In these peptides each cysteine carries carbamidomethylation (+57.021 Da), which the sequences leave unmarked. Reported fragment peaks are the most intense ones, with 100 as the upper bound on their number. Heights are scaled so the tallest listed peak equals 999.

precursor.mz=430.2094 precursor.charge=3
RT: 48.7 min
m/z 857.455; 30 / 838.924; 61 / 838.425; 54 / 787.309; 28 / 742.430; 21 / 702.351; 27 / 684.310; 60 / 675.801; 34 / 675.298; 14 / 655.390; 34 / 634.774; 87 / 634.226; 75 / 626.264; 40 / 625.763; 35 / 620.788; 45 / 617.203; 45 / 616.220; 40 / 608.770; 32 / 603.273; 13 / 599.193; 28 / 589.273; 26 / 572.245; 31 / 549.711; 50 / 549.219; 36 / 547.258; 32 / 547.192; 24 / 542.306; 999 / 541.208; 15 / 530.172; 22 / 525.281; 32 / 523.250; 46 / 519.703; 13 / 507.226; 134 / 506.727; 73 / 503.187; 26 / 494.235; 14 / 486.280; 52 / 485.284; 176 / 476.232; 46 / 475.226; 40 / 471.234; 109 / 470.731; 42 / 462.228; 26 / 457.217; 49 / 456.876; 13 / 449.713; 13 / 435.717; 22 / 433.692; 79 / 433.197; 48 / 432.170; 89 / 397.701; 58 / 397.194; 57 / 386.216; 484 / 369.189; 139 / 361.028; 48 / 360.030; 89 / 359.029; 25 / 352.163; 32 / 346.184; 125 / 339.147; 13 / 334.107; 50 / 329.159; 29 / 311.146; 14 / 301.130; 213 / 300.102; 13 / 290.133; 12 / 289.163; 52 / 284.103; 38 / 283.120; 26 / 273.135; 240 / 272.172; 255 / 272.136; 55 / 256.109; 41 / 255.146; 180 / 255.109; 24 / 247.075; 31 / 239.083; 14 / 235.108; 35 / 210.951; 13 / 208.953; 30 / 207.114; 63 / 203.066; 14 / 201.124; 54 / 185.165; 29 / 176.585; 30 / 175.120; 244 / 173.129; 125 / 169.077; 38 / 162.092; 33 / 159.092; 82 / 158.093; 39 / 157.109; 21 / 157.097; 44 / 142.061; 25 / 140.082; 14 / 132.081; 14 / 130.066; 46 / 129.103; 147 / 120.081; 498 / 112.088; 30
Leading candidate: NWMN(deam)SLGVNPR, probability 99%
Calculated monoisotopic mass: 1287.6030 Da
Precursor error: +2.6 ppm
Share of listed intensity explained: 56%
Protein: Plastin-2 (LCP1, P13796)
Measured neutral mass: 1287.606 Da
Peak labels: 542.306 -> y5, 386.216 -> y3, 272.172 -> y2, 175.120 -> y1, 273.135 -> a2, 301.130 -> b2, 255.146 -> y2-NH3, 485.284 -> y4, 129.103 -> GV-CO internal, 369.189 -> y3-NH3, 173.129 -> SL-CO internal, 432.170 -> b3, 159.092 -> imm. W, 634.226 -> b5, 201.124 -> SL internal, 334.107 -> MN(deam)S internal, 617.203 -> b5-NH3, 157.097 -> GV internal, 616.220 -> b5-H2O, 158.093 -> y1-NH3, 284.103 -> b2-NH3, 655.390 -> y6, 525.281 -> y5-NH3, 247.075 -> MN(deam) internal, 112.088 -> imm. R-NH3, 857.455 -> y8, 787.309 -> b7-NH3, 283.120 -> b2-H2O, 530.172 -> b4-NH3, 157.109 -> y1-H2O, 203.066 -> N(deam)S internal

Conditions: Organism of origin: Homo sapiens. The peptides result from digestion with trypsin. Tandem mass spectra were obtained by HCD.